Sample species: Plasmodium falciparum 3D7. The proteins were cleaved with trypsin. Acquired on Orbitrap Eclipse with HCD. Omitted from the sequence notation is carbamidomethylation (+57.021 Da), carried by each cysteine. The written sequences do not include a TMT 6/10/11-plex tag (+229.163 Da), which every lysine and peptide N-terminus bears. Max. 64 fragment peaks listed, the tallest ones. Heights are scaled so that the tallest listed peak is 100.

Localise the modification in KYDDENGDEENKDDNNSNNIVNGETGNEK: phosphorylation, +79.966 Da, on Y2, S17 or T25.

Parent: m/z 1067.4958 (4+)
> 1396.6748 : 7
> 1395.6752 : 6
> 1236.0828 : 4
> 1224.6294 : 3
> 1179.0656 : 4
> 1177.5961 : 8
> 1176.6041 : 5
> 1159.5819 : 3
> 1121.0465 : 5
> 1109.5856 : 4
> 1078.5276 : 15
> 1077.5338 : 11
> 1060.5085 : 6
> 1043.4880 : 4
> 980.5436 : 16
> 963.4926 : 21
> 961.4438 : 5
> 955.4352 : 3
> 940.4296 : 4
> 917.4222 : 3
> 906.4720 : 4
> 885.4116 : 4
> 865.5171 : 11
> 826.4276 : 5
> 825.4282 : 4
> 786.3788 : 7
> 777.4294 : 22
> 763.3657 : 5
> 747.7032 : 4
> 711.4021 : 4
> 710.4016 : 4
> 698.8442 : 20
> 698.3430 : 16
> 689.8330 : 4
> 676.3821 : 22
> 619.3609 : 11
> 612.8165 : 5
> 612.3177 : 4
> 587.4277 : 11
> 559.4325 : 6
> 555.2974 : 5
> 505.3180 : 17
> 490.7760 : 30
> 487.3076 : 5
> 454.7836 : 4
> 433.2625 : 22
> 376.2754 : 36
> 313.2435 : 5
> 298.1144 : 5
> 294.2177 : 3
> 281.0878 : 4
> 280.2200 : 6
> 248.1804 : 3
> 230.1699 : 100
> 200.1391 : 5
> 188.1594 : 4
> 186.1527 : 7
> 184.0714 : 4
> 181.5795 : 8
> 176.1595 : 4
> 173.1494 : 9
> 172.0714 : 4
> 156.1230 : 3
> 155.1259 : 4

y5 at 777.4294, y7 at 963.4926 and y8 at 1077.5338 will fit S17 but will not fit T25. Judged by b3++ at 433.2625, b4++ at 490.7760 and b4 at 980.5436, the fit is to S17 and not to Y2. It is on S17, making the peptide KYDDENGDEENKDDNNS(+79.97)NNIVNGETGNEK.

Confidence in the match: 99%
Peak assignments: 376.2754 (y1), 505.3180 (y2), 619.3609 (y3), 676.3821 (y4), 777.4294 (y5), 906.4720 (y6), 963.4926 (y7), 1077.5338 (y8), 1176.6041 (y9), 587.4277 (b1), 294.2177 (b1++), 865.5171 (b3), 433.2625 (b3++), 980.5436 (b4), 490.7760 (b4++), 1109.5856 (b5), 555.2974 (b5++), 612.3177 (b6++), 1395.6752 (b8), 698.3430 (b8++), 487.3076 (y2-H2O), 1060.5085 (y8-NH3), 1159.5819 (y9-NH3), 689.8330 (b8-NH3++), 559.4325 (a1), 172.0714 (int NG), 230.1699 (whole tag), 612.8165 (b6++ isotope), 698.8442 (b8++ isotope), 1078.5276 (y8 isotope), 1396.6748 (b8 isotope)